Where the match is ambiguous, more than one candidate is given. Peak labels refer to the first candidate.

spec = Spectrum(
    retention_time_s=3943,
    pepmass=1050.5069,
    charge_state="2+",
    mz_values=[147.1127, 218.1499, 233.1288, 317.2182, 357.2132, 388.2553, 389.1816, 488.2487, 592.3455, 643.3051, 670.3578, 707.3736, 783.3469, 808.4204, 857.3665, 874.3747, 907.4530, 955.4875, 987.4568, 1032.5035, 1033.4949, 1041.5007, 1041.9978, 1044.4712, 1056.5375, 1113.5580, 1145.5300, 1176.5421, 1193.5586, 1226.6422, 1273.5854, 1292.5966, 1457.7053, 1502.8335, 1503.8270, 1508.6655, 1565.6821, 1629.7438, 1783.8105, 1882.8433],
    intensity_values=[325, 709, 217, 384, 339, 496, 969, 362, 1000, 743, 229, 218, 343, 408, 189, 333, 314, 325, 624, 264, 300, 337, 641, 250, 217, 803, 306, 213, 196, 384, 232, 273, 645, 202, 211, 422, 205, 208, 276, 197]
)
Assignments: 147.1127 (y1), 218.1499 (y2), 317.2182 (y3), 357.2132 (b3), 388.2553 (y4), 592.3455 (y6), 643.3051 (b6), 707.3736 (y7), 783.3469 (b15^2), 808.4204 (y8), 874.3747 (b8), 955.4875 (y9), 987.4568 (b9), 1041.5007 (precursor-H2O^2), 1041.9978 (precursor-NH3^2), 1044.4712 (b10), 1056.5375 (y10), 1113.5580 (y11), 1145.5300 (b11), 1226.6422 (y12), 1292.5966 (b12), 1457.7053 (y14), 1508.6655 (b14), 1565.6821 (b15), 1629.7438 (y16), 1783.8105 (b17)
ID: KLDNGDGC(pam)LGTFTDGFAVAK
Conf.: likely, 75%
Could also be: anything else - unlikely, 25%
Measured neutral mass: 2098.999 Da

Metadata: This sample is of Segatella baroniae B14 origin. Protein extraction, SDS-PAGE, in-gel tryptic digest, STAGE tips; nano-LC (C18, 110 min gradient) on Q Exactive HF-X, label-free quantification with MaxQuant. Proteolysis: trypsin. Fragmentation used: HCD.